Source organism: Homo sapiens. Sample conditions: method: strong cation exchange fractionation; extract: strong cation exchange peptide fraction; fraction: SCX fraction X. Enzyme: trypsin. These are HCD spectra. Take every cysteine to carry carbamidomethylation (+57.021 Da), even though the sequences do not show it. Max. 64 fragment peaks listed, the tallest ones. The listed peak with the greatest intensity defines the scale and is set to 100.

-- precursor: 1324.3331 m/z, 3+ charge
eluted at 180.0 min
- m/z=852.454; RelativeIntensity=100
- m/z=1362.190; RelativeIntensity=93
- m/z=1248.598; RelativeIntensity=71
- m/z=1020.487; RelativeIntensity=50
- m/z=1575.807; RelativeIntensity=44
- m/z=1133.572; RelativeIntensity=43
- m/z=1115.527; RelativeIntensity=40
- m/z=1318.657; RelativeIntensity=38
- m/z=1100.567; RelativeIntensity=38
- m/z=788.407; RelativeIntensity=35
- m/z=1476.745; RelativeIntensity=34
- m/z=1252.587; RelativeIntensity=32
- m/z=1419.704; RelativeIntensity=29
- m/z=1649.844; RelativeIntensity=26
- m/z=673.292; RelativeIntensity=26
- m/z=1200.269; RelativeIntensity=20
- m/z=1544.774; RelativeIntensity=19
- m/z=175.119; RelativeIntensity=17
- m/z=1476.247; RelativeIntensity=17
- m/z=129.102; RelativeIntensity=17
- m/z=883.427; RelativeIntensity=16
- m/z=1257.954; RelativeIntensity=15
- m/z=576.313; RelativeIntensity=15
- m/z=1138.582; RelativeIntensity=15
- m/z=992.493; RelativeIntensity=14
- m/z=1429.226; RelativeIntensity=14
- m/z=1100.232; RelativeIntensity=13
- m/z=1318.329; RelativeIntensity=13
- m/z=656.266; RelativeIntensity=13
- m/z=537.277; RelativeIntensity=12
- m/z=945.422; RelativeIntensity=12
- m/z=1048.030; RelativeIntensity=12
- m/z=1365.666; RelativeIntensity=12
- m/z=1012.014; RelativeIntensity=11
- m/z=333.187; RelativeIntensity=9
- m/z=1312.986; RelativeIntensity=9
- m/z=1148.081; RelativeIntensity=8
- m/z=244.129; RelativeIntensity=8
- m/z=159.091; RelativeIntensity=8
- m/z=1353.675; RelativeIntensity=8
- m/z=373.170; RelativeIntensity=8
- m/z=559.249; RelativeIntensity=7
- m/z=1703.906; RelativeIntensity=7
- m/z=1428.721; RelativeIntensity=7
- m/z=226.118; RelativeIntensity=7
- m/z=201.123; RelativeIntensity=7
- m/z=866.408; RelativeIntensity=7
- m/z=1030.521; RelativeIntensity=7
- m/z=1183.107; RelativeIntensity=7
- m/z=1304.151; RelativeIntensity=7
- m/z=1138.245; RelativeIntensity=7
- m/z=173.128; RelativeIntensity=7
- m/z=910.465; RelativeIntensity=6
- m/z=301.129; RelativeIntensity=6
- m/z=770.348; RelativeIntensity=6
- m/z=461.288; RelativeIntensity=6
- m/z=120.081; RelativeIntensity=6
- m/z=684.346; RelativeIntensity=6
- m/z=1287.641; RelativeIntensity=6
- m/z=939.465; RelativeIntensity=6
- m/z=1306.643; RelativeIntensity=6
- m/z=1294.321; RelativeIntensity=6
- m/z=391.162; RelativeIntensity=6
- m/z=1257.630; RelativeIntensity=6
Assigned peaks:
175.119  y1 +R
333.187  y3 +SA
537.277  y5 +GF
684.346  y6 +F
945.422  y8 +CT
1115.527  y10 +GL
1252.587  y11 +H
1365.666  y12 +L
1575.807  y14 +PI
788.407  y14(2+)
1703.906  y15 +K
852.454  y15(2+)
1012.014  y18(2+) +GFD
1183.107  y22(2+)
1362.190  y25(2+) +PNF
1419.704  y26(2+) +D
1476.247  y27(2+) +I
1544.774  y28(2+) +H
1649.844  y30(2+) +PL
201.123  b2 +LS
373.170  b4 +GD
559.249  b5 +W
673.292  b6 +N
770.348  b7 +P
883.427  b8 +L
1020.487  b9 +H
1133.572  b10 +I
1248.598  b11 +D
939.465  b17(2+)
1428.721  b26(2+)
1138.582  y21-18(2+)
1353.675  y25-17(2+)
656.266  b6-17
866.408  b8-17
173.128  a2
992.493  a9
1318.329  precursor-18(3+)
1318.657  precursor-17(3+)
244.129  internal DK
301.129  internal WN
391.162  internal AGFD
461.288  internal PLHI
576.313  internal PLHID
120.081  immonium F
159.091  immonium W
1429.226  b26(2+) isotope
1476.745  y27(2+) isotope
ID: LSGDWNPLHIDPNFASLAGFDKPILHGLCTFGFSAR (confidence 0.99)
PTMs: only the fixed ones
Molecular formula: C183H268N48O50S
Explained intensity: 84%